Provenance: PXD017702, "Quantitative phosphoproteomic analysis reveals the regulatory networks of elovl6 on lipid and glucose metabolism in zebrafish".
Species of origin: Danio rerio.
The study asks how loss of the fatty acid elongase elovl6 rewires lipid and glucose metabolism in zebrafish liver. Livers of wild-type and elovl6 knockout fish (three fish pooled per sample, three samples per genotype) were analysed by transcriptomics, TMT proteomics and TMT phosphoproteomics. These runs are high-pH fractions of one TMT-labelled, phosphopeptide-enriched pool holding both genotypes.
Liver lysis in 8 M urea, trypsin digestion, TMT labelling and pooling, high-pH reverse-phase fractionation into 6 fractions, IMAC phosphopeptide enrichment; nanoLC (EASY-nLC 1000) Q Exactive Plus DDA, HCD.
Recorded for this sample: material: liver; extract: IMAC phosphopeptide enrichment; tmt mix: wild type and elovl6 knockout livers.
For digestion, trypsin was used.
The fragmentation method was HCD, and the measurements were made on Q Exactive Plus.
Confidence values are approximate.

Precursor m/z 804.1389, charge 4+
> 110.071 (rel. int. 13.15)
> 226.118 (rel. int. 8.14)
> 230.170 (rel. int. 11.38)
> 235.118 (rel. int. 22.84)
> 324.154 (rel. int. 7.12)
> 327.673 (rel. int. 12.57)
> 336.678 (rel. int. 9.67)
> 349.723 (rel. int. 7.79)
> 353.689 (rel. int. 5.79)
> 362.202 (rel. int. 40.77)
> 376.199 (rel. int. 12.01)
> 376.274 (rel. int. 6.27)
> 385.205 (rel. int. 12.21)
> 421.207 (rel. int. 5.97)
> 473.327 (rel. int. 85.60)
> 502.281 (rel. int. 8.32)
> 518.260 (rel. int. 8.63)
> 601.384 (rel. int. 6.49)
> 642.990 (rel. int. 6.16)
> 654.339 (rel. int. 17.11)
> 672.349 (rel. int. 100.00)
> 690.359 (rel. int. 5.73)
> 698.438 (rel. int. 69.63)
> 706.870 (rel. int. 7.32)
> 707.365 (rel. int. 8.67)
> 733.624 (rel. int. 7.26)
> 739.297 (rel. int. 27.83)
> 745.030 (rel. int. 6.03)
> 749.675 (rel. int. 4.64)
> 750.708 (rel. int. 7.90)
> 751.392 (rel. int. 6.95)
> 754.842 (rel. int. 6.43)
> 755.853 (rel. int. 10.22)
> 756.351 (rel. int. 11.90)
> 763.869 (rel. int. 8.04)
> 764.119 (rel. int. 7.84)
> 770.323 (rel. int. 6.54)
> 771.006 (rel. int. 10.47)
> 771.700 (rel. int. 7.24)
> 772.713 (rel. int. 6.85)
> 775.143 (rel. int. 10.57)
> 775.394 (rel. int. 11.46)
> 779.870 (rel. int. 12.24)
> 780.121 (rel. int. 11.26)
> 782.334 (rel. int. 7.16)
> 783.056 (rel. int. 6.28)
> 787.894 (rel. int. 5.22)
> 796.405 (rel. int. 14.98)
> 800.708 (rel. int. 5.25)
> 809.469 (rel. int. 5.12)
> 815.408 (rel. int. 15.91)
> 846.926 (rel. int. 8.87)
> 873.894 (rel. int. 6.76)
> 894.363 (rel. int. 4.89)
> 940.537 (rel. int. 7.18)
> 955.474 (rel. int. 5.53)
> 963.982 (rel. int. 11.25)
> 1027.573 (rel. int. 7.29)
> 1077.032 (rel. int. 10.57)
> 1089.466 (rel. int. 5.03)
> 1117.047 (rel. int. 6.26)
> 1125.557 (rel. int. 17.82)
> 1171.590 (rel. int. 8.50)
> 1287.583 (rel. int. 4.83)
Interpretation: [TMT6plex]-SANS[Phospho]TPPPPEPHTPSDQHSNQPQPK[TMT6plex] [70%] / [TMT6plex]-SANST[Phospho]PPPPEPHTPSDQHSNQPQPK[TMT6plex] [30%]
The peaks do not settle the modification site.
Source protein: Insulin receptor substrate 1-B isoform X1 (si:ch73-335l21.1, A0A8M9QHL3)
Residues: 699-723
Protein's organism: Danio rerio
Assignments, assuming the first:
mz,ion
672.35,b5-98
473.33,y2
698.44,y4
235.12,PH internal
1125.56,y18^2+
815.41,y20^3+
796.41,y12^2+
110.07,imm(H)
230.17,intact tag
963.98,y15^2+
1077.03,y17^2+
846.93,y13^2+
518.26,PPPPE internal
502.28,b3
226.12,QP internal
750.71,y18^3+
349.72,y4^2+
1027.57,y7
940.54,y6
324.15,PPE internal
770.32,b5
601.38,y3
783.06,y19^3+
376.27,y1
1117.05,y18-17^2+
642.99,y15^3+
421.21,PPPE internal
955.47,y15-17^2+
787.89,y12-17^2+
809.47,y5-17
1287.58,b10